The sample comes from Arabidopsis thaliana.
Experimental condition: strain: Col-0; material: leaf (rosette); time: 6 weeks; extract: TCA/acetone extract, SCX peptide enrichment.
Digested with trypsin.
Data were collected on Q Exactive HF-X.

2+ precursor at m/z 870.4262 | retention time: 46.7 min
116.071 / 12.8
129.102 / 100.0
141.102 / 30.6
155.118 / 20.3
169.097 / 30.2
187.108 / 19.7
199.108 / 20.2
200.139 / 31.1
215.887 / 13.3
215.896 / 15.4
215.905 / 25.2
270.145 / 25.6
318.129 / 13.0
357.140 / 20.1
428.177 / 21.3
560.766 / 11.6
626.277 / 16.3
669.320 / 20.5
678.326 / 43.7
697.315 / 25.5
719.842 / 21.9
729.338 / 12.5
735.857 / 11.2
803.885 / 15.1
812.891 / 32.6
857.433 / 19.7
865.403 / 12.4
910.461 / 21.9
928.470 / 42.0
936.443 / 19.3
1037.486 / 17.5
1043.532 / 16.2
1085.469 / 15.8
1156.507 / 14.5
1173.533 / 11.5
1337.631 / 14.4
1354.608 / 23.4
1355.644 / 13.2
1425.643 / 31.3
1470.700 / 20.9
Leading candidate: APTPSGDAPAATTTDAKAP, 0.95
Intensity explained: 67%; Bond coverage: 11 of 18; Cleavage: one end was not made by the enzyme; Order not shown by the fragments: A1-P2, P4-D7, P9-A10, T13-D15
Ion assignments: 678.326 (y15-H2O++) | 928.470 (y10-H2O) | 812.891 (b18++) | 1425.643 (b16) | 200.139 (AK internal) | 141.102 (a2) | 169.097 (b2) | 270.145 (b3) | 697.315 (b8) | 1354.608 (b15) | 428.177 (PSGDA internal) | 1470.700 (y16) | 669.320 (a8) | 199.108 (PT internal) | 357.140 (PSGD internal) | 857.433 (y9-H2O) | 187.108 (y2) | 936.443 (b11) | 1037.486 (b12) | 626.277 (b7) | 1043.532 (y11) | 803.885 (b18-H2O++) | 1355.644 (y15-H2O) | 318.129 (TTD internal) | 116.071 (y1) | 865.403 (b10) | 735.857 (y16++)